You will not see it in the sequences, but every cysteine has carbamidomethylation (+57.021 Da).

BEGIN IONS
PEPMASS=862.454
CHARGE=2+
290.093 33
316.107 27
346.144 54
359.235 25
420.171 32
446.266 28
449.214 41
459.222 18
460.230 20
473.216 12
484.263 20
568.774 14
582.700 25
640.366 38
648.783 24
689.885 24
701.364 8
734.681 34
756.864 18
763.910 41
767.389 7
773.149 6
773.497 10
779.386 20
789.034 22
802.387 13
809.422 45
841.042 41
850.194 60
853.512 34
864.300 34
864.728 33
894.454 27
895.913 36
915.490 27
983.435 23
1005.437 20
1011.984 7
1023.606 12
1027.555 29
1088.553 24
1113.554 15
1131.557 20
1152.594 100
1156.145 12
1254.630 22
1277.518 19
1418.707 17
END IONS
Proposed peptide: DMVILEK(+86.04)SEFSALR (prob. 0.90)
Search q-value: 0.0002 | Protein match: Mitochondrial calcium uniporter regulator 1 (Mcur1, Q9CXD6) | Order taken from the database: D1-V3, S8-E9, A12-R14
Fragment assignments: 346.14 = b3 | 359.24 = y3 | 446.27 = y4 | 459.22 = b4 | 689.89 = y11(2+) | 701.36 = b6 | 809.42 = y7 | 915.49 = b7 | 1113.55 = b9-18 | 1131.56 = b9 | 1152.59 = y9 | 1418.71 = b12-18

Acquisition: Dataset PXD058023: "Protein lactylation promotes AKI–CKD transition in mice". Organism: Mus musculus. Experimental condition: material: kidney. Cleaved with trypsin. Note that the instrument was timsTOF Pro. Fragments with a clear isotope pattern were recalculated as singly charged ions.